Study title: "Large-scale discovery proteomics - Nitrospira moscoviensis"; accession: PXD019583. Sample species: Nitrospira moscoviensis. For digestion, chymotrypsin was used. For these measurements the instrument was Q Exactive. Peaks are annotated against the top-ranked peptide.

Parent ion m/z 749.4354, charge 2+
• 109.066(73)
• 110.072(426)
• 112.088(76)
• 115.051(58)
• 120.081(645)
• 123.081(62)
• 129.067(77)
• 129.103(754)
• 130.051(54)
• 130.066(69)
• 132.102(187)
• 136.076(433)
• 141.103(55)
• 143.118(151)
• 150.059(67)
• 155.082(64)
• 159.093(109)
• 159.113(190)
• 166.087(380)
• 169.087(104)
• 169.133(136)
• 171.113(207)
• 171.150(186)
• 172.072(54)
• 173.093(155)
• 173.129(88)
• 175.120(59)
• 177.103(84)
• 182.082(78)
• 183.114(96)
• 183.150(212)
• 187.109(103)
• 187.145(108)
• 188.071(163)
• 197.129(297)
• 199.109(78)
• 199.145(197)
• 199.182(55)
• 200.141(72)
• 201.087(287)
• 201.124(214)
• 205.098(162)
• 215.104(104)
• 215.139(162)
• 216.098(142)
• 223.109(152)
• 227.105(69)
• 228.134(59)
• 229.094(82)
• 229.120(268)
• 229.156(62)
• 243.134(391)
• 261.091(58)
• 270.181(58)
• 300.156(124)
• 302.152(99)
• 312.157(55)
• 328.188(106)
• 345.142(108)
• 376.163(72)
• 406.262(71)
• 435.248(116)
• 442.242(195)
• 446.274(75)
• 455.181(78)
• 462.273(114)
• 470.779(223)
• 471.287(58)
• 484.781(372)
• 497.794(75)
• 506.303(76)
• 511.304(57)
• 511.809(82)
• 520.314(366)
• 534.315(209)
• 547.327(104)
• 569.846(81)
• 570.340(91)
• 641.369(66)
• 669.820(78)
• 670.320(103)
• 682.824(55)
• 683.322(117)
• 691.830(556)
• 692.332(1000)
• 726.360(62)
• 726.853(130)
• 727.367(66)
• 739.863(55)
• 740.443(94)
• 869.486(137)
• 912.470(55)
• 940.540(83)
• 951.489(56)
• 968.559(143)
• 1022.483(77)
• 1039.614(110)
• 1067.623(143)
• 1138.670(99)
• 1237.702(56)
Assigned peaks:
132.102: y1
442.242: b4
570.340: b5
641.369: b6
740.443: b7
869.486: b8
435.248: b8++
968.559: b9
484.781: b9++
1067.623: b10
534.315: b10++
243.134: y2-H2O
1039.614: y10-NH3
112.088: immonium R-NH3
Match: RGIDKAVEVVVAEL 0.99
PTMs: none | Elemental formula: C66H116N18O21 | Calculated mass: 1496.8562 Da | Backbone bonds with an ion: 8 of 13 | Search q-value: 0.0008 | Source protein: Chaperonin GroEL (groEL, A0A0K2G9S5) | Location: 117-130 | Organism: Nitrospira moscoviensis | Termini: one end was not made by the enzyme | Order not fixed by the main ion series: R1-D4, V11-E13